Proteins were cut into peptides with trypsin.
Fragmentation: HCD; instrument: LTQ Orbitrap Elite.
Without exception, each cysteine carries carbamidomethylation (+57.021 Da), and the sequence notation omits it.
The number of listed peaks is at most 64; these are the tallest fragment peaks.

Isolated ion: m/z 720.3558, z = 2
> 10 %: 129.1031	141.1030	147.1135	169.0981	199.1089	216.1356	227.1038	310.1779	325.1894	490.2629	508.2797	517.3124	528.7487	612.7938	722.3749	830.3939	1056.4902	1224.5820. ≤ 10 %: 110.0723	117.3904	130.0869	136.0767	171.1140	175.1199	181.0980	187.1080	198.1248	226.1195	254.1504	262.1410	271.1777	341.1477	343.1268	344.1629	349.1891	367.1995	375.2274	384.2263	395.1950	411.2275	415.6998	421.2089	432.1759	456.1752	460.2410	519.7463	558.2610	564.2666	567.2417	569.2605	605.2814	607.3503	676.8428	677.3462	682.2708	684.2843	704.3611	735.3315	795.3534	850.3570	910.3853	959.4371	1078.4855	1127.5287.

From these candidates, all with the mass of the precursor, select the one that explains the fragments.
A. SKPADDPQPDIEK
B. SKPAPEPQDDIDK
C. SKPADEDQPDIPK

B. Matched b and y ions stand at 10 for A, 16 for B and 10 for C.

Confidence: secure
What each peak is:
* 129.1031 = y1-H2O
* 130.0869 = y1-NH3
* 141.1030 = int(PA-CO)
* 147.1135 = y1
* 169.0981 = int(PA)
* 198.1248 = b2-H2O
* 199.1089 = b2-NH3
* 216.1356 = b2
* 226.1195 = int(PQ)
* 227.1038 = int(PE)
* 262.1410 = y2
* 341.1477 = int(PQD)
* 367.1995 = b4-NH3
* 375.2274 = y3
* 384.2263 = b4
* 395.1950 = int(PAPE)
* 415.6998 = y7^2
* 456.1752 = int(PQDD)
* 519.7463 = y9-H2O^2
* 528.7487 = y9^2
* 564.2666 = y10^2
* 567.2417 = int(PEPQD)
* 569.2605 = int(PQDDI)
* 605.2814 = y5
* 612.7938 = y11^2
* 676.8428 = y12^2
* 677.3462 = y12^2 iso1
* 682.2708 = int(PEPQDD)
* 684.2843 = int(PQDDID)
* 830.3939 = y7
* 959.4371 = y8
* 1056.4902 = y9
* 1127.5287 = y10
* 1224.5820 = y11